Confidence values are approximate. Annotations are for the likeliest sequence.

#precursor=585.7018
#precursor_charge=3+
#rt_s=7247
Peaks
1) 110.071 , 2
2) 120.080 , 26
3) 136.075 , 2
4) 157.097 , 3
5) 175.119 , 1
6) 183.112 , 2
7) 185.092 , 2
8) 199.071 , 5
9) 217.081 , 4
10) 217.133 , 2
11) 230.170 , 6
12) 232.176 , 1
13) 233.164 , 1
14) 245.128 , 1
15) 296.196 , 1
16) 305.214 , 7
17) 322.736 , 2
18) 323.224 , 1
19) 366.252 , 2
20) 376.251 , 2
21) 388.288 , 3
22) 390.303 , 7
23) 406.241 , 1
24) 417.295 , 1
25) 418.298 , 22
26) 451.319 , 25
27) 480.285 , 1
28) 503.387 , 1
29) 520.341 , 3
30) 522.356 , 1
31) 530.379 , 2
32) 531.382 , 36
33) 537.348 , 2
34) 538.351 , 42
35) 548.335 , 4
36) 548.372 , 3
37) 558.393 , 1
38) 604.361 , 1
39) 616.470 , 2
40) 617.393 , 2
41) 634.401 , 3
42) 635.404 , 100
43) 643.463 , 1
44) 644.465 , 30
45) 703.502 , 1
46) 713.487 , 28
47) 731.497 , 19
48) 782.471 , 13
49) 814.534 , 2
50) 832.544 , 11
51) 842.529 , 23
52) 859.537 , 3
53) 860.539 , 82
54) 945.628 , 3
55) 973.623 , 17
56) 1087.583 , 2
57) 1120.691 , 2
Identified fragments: {"y3": 635.404, "b5": 860.539, "y2": 538.351, "b2": 531.382, "b3": 644.465, "b4-H2O": 713.487, "imm(F)": 120.080, "y1": 451.319, "b5-H2O": 842.529, "b1": 418.298, "b4": 731.497, "b6": 973.623, "y4": 782.471, "a5": 832.544, "a1": 390.303, "whole tag": 305.214, "internal SE-H2O": 199.071, "internal SE": 217.081, "a6": 945.628, "y2-H2O": 520.341, "internal PS-CO": 157.097, "y3-H2O": 617.393, "internal PS": 185.092, "a3": 616.470, "b7": 1120.691, "internal FP-CO": 217.133, "internal FP": 245.128, "a2": 503.387, "a4": 703.502}
Ranking:
1. (+304.21)-LLLSEIFPSK(+304.21) | 0.99
Elemental formula: C71[13C]14H141N13[15N]4O21
Calculated monoisotopic mass: 1754.0839 Da
Mass error: -0.2 ppm
Share of listed intensity explained: 90%
Cleavages seen: 9 of 9
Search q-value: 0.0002
Species: Mus musculus
Precursor neutral mass: 1754.084 Da
Residues whose order the peaks leave open: none

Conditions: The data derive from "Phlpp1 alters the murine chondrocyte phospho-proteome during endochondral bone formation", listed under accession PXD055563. The sample was prepared from Mus musculus. Experimental condition: material: chondrocytes; extract: total protein (unenriched); fraction: 01. The protein sample was treated with trypsin for digestion. Acquired on Orbitrap Fusion Lumos.